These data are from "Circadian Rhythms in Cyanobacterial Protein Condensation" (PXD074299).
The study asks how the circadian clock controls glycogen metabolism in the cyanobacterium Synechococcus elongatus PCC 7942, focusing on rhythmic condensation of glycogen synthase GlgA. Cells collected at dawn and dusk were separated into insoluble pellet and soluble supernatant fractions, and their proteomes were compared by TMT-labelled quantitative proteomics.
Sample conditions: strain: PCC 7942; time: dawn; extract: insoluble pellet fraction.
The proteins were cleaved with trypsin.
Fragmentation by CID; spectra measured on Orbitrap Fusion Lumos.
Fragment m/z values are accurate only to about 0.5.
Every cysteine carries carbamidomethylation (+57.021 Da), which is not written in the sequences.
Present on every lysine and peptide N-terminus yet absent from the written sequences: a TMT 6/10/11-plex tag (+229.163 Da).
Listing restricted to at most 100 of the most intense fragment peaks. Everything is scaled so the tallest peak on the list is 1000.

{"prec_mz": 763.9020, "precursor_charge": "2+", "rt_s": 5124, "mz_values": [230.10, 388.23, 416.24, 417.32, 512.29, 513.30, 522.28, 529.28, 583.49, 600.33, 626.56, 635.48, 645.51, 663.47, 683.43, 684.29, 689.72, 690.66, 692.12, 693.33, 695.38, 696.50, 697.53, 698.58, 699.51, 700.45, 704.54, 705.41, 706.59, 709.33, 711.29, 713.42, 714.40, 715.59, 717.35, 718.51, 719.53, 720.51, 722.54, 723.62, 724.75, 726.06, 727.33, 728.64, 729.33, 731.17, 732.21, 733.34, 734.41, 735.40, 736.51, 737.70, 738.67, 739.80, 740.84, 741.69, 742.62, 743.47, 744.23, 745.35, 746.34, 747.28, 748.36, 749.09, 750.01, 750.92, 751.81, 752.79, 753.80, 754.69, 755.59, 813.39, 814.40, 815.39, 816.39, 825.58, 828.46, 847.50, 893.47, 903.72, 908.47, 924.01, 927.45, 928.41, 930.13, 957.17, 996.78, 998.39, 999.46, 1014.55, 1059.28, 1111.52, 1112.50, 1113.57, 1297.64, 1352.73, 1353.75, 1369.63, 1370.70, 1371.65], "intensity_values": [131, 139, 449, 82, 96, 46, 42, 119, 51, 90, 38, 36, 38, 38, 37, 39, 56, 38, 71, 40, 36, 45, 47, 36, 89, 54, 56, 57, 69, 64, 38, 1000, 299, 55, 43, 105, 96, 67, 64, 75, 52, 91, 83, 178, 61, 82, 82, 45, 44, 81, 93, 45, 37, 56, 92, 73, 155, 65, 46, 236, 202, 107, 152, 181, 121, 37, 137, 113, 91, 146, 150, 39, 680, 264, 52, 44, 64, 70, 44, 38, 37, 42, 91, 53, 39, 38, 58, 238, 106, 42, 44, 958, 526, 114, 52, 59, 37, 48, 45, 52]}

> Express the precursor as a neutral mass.
Take the m/z, subtract 1.00728, multiply what remains by 2, and you get 1525.789 Da.

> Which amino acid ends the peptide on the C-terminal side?
The residue is arginine (R).

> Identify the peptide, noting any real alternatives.
WPWDLAPQER
Chance of being right: 99%
Not ruled out: -

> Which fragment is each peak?
529.28 y4, 600.33 y5, 713.42 y6, 828.46 y7, 1014.55 y8, 1111.52 y9, 416.24 b1, 513.30 b2, 699.51 b3, 814.40 b4, 927.45 b5, 998.39 b6, 1352.73 b9, 512.29 y4-NH3, 695.38 y6-H2O, 388.23 a1, 417.32 b1 13C, 714.40 y6 13C, 815.39 b4 13C, 928.41 b5 13C, 999.46 b6 13C, 1112.50 y9 13C, 1353.75 b9 13C